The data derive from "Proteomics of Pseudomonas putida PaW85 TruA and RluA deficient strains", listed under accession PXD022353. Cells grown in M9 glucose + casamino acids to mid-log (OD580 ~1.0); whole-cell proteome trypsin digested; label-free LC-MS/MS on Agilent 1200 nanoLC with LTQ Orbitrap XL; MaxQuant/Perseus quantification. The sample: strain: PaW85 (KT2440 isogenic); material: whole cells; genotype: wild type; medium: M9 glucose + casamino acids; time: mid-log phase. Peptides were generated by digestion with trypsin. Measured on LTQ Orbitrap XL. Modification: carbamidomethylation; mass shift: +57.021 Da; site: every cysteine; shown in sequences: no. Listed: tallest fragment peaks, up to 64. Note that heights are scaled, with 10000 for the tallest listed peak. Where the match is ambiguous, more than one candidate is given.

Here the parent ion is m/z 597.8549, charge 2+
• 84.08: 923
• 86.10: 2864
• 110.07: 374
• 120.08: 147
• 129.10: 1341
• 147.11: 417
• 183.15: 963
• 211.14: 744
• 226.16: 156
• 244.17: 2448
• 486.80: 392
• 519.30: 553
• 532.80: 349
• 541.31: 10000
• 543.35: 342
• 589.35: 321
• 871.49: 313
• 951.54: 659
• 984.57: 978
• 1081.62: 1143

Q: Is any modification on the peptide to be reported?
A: None to report.

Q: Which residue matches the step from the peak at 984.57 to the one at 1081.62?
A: The match is proline (P): gap 97.05, residue mass 97.05.

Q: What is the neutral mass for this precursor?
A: The calculation (m/z − 1.00728) × 2 returns 1193.695 Da.

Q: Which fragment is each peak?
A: 84.08 (imm(K-NH3)), 86.10 (imm(L/I)), 129.10 (y1-H2O), 147.11 (y1), 183.15 (a2), 211.14 (b2), 226.16 (y2-H2O), 244.17 (y2), 532.80 (y9-NH3²⁺), 541.31 (y9²⁺), 589.35 (parent-NH3²⁺), 871.49 (y7), 951.54 (b8), 984.57 (y8), 1081.62 (y9)

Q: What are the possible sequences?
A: IPLLRPCTPK
Certainty: 0.99

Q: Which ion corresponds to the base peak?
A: mz=541.31; ion=y9²⁺; description=the last 9 residues (PLLRPCTPK), charge 2+

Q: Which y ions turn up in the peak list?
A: y1, y2, y7, y8 and y9.

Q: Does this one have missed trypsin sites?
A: Missed sites: 0.